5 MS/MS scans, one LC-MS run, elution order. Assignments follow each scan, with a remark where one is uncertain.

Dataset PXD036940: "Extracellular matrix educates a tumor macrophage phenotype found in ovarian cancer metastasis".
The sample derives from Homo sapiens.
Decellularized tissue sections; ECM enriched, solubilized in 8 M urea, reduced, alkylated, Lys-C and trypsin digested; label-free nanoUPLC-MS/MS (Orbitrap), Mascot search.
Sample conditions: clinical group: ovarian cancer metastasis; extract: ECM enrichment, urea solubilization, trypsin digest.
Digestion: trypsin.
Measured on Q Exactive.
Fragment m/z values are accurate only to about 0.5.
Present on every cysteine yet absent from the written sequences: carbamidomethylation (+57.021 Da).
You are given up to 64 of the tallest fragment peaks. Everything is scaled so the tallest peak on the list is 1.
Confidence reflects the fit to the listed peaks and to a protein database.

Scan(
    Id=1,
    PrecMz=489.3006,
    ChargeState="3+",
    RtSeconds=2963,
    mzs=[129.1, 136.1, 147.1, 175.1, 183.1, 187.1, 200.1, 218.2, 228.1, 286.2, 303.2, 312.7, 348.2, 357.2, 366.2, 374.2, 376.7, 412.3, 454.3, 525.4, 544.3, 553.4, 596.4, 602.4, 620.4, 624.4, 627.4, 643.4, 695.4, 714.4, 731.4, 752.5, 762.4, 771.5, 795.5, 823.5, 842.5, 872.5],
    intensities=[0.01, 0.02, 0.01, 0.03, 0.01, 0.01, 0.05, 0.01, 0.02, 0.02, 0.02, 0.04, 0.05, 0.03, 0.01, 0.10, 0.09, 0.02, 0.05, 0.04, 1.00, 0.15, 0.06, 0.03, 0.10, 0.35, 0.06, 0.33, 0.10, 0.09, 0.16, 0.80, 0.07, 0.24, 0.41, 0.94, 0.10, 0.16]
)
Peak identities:
  643.4 y7
  714.4 y8
  771.5 y9
  454.3 b4
  695.4 b6
  348.2 b6^2
  752.5 b7
  376.7 b7^2
  823.5 b8
  200.1 y3-18
Potential peptides:
- RLAIQLGAQALLGAA	85%
- another sequence or form	15%

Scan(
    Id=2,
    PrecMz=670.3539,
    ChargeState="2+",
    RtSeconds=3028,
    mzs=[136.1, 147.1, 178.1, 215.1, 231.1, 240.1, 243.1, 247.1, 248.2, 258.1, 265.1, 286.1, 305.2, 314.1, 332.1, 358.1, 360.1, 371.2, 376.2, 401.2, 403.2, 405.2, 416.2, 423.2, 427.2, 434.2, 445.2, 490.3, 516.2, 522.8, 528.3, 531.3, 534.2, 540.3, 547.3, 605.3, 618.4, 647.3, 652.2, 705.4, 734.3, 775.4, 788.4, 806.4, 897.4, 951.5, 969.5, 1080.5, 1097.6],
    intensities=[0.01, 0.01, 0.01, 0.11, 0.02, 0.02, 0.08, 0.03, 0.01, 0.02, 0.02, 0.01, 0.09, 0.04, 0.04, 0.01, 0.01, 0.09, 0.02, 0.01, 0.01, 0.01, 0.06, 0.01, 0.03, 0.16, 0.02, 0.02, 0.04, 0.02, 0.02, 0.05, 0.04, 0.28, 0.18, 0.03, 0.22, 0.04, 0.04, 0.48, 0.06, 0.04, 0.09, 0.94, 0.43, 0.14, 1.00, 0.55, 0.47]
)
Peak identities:
  147.1 y1
  806.4 y7
  969.5 y8
  1097.6 y9
  243.1 b2
  371.2 b3
  534.2 b4
  605.3 b5
  1080.5 b9
  788.4 y7-18
  951.5 y8-18
  540.3 y9-18^2
  516.2 b4-18
  215.1 a2
  136.1 Imm-Y
Potential peptides:
- [Carbamyl]-AKKYAMEQSIK	85%
- another sequence or form	15%

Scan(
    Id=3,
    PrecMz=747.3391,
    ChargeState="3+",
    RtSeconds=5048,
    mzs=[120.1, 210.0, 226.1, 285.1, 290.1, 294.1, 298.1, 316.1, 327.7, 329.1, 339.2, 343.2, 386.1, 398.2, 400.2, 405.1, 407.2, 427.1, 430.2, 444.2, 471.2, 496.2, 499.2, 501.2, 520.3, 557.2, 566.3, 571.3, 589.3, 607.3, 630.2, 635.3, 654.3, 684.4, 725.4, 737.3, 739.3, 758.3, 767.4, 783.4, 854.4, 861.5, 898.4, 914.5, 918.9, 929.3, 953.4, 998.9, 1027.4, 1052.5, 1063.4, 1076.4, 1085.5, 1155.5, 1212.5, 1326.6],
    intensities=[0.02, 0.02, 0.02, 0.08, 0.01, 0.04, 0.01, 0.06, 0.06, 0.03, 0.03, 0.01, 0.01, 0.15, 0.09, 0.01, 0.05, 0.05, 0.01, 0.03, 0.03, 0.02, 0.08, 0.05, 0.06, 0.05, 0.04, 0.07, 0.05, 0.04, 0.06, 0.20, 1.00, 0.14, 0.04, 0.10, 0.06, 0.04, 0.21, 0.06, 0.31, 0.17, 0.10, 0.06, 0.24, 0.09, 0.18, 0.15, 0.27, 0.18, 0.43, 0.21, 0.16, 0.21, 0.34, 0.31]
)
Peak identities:
  316.1 y6^2
  386.1 b3
  499.2 b4
  329.1 b6^2
  400.2 b8^2
  501.2 b10^2
  998.9 b20^2
  1076.4 y10-17
  861.5 y18-18^2
  471.2 a4
  120.1 Imm-F
Potential peptides:
- QEKISAAASDSGVESFDEGSSH via the M+2 peak	35%
- another sequence or form	65%

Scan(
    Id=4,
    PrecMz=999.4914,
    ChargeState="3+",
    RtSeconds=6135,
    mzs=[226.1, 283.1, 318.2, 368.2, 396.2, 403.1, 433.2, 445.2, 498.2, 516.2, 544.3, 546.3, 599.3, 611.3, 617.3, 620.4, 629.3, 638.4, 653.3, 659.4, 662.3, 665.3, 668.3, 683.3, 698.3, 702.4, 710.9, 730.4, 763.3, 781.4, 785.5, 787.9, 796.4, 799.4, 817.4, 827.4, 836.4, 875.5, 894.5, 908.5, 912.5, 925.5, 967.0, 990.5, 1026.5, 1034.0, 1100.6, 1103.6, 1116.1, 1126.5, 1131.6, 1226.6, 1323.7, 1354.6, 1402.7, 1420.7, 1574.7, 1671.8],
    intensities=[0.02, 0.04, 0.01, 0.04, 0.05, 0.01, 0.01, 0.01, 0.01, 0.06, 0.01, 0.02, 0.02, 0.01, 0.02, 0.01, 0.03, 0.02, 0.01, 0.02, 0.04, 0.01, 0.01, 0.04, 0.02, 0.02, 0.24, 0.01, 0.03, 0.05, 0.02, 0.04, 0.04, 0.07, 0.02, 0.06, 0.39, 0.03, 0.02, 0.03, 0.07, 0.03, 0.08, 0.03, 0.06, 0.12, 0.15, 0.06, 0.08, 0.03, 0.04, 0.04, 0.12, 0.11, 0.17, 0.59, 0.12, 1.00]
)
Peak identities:
  1323.7 y11
  662.3 y11^2
  1420.7 y12
  710.9 y12^2
  683.3 y18^3
  785.5 b7
  1402.7 y12-18
  908.5 y16-18^2
Potential peptides:
- TLKEPTDYLTLANN[Deamidated]PETLGKIEDCMK via the M+1 peak	30%
- TLKEPTDYLTLANNPETLGKIEDCMK via the M+2 peak	20%
- IMRDSPVIDGHNDLPWQLLDMFNNR	10%
- another sequence or form	40%

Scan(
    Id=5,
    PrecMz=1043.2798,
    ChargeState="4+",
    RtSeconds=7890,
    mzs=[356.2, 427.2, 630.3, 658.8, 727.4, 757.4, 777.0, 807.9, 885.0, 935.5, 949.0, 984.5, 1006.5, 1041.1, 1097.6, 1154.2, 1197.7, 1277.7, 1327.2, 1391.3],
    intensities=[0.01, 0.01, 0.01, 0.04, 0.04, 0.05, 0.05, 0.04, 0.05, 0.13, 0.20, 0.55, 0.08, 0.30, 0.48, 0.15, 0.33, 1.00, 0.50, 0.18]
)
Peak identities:
  727.4 y12^2
  777.0 y13^2
  885.0 y15^2
  949.0 y16^2
  1041.1 y18^2
  1097.6 y19^2
  1154.2 y20^2
  1197.7 y21^2
  1277.7 y22^2
  1327.2 y23^2
  1391.3 y24^2
  658.8 b13^2
  807.9 b16^2
  984.5 y17^2 or b9-18
Potential peptides:
- VLCGEEQADADAGAQVCSLLLAQSEVRPQCLLLVLAN[Deamidated]R via the M+2 peak	70%
- VLCGEEQADADAGAQVCSLLLAQSEVRPQ[Deamidated]CLLLVLANR via the M+2 peak	20%